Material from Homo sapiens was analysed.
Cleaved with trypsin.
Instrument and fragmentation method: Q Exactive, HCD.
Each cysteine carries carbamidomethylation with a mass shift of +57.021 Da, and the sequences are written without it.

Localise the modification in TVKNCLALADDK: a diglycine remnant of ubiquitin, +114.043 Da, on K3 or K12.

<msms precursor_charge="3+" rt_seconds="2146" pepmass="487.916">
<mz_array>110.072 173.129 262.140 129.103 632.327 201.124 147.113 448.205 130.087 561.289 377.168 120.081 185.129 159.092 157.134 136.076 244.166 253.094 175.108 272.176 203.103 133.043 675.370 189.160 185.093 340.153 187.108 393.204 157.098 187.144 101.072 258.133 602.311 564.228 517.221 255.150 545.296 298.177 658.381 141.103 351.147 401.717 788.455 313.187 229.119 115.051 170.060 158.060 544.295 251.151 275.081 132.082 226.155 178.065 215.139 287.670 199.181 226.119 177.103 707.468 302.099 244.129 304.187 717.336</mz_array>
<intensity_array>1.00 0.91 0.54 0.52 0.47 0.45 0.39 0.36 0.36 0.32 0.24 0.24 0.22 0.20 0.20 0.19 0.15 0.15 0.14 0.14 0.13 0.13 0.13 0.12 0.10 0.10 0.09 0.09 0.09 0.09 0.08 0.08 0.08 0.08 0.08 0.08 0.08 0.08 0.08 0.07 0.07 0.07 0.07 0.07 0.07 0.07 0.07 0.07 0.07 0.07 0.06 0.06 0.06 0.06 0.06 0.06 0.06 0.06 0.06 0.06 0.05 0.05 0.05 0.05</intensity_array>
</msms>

Compatible with y1 at 147.113, y2 at 262.140 and y6 at 632.327: K3. Not compatible: K12. Answer: K3 (TVK(+114.04)NCLALADDK).

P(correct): 0.99
Explained peaks:
a2	173.129
y2	262.140
y1-H2O	129.103
y6	632.327
b2	201.124
y1	147.113
y4	448.205
y1-NH3	130.087
y5	561.289
y3	377.168
C(cam) immonium	133.043
internal K(+114.04)NC	517.221
internal ADD	302.099
y2-H2O	244.129
b5	717.336